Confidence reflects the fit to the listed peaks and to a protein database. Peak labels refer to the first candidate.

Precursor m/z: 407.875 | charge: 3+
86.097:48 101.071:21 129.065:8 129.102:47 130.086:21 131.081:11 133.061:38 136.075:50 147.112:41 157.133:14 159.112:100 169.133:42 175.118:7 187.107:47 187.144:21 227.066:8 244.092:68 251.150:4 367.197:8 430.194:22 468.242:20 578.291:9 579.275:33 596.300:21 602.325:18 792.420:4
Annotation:
y1 147.11
y3 367.20
y4 468.24
y5 596.30
y7 792.42
b2 187.11
b4 430.19
y1-H2O 129.10
y1-NH3 130.09
y5-H2O 578.29
y5-NH3 579.28
a2 159.11
int DQ 244.09
imm Q 101.07
imm Y 136.08
Best hit: SVDQPVQTGYK
Match confidence: almost certain
Alternative assignments: n/a
Modifications: none | Intensity explained: 70% | Bonds covered: 6 of 10 | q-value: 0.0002 | Protein's organism: Pseudomonas putida | Observed mass: 1220.603 Da

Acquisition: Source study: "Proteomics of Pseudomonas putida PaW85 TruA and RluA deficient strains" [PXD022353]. Species: Pseudomonas putida KT2440. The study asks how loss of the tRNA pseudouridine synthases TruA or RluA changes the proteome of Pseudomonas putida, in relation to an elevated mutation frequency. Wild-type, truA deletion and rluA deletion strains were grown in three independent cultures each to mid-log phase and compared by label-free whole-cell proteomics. Sample conditions: strain: PaW85 (KT2440 isogenic); material: whole cells; genotype: rluA deletion; medium: M9 glucose + casamino acids; time: mid-log phase. Enzyme used for proteolysis: trypsin. Instrument: LTQ Orbitrap XL.